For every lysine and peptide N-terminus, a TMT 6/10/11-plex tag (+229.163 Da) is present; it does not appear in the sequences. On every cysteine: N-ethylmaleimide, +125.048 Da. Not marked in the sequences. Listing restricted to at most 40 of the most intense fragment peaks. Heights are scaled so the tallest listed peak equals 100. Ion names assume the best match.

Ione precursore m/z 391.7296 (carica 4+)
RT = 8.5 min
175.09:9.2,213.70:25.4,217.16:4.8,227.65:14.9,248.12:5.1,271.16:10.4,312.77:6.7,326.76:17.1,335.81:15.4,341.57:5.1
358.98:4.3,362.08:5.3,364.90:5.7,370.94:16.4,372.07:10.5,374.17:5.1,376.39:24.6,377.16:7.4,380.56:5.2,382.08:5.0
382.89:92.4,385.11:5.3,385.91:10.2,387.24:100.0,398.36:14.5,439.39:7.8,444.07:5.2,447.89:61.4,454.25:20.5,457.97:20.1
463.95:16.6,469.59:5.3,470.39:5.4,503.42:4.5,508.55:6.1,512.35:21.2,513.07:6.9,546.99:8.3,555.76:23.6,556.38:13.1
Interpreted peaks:
y1: 175.09
b2^2: 227.65
b3^2: 271.16
b4^2: 335.81
b5-H2O^2: 376.39
parent-H2O^4: 387.24
y6^2: 398.36
y7^2: 447.89
b2: 454.25
y8^2: 512.35
y9^2: 555.76
Peptide call: SHSEVITHLRR (98%)
Modifications: only the fixed ones
Theoretical neutral mass: 1562.8844 Da
Mass error: +3.1 ppm
Share of listed intensity explained: 48%
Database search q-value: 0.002
Source protein: LETM1 domain-containing protein 1 (Letmd1, Q924L1)
Taxon: Mus musculus
Order not shown by the fragments: S1-H2, I6-R10

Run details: In terms of species, the sample is from Mus musculus. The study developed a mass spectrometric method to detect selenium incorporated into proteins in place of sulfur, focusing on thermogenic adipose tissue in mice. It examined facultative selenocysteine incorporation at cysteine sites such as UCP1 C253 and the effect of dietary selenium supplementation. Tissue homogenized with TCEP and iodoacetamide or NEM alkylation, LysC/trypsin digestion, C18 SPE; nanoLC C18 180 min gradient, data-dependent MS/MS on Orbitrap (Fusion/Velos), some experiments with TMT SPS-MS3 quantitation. The sample was digested using trypsin. Which instrument and fragmentation? LTQ Orbitrap Velos and CID. Low-resolution MS/MS; allow 0.5 m/z on fragment masses.